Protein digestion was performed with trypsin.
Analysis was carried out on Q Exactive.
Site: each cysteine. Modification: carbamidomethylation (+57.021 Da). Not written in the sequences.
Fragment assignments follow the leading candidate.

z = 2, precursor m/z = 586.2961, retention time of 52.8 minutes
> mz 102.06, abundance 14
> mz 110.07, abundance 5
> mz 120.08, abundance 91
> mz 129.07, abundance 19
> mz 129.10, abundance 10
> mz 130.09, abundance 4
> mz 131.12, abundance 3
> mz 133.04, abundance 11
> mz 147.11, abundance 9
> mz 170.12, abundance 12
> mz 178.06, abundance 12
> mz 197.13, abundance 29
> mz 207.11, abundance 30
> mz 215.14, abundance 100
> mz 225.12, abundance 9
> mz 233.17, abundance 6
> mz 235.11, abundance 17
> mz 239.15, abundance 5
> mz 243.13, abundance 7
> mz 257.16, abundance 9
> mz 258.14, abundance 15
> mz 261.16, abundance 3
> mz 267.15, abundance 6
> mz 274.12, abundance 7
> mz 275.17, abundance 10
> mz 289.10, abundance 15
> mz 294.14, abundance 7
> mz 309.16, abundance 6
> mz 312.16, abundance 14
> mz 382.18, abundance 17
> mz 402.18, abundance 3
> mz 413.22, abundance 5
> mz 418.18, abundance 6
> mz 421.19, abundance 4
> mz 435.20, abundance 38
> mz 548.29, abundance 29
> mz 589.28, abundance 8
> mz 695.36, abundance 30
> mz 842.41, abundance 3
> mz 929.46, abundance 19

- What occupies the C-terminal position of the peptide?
  The residue is lysine (K).

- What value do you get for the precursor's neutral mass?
  1170.578 Da, the result of (m/z minus 1.00728) times 2.

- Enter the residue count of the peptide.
  The peptide is 9 residues long.

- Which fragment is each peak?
  y1 = 147.11, y2 = 275.17, y3 = 435.20, y4 = 548.29, y5 = 695.36, y7 = 929.46, b2 = 243.13, y1-H2O = 129.10, y1-NH3 = 130.09, y2-H2O = 257.16, y2-NH3 = 258.14, y3-NH3 = 418.18, b2-H2O = 225.12, b3-H2O = 312.16, a1 = 102.06, a2 = 215.14, int(SF-CO) = 207.11, int(FL-CO) = 233.17, int(SF) = 235.11, int(FL) = 261.16, int(LC) = 274.12, int(CQ) = 289.10, int(SFF) = 382.18, int(LCQ) = 402.18, int(FLC) = 421.19, F immonium = 120.08, C(cam) immonium = 133.04

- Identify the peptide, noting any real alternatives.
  {"EISFFLCQK": "99%"}

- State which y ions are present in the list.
  y1, y2, y3, y4, y5 and y7.

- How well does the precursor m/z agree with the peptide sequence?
  theoretical_mz=586.2944; error=+2.8 ppm.

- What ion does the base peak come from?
  The peak at m/z 215.14 is the ion a2, which here means the first 2 residues (EI), charge 1+, minus CO.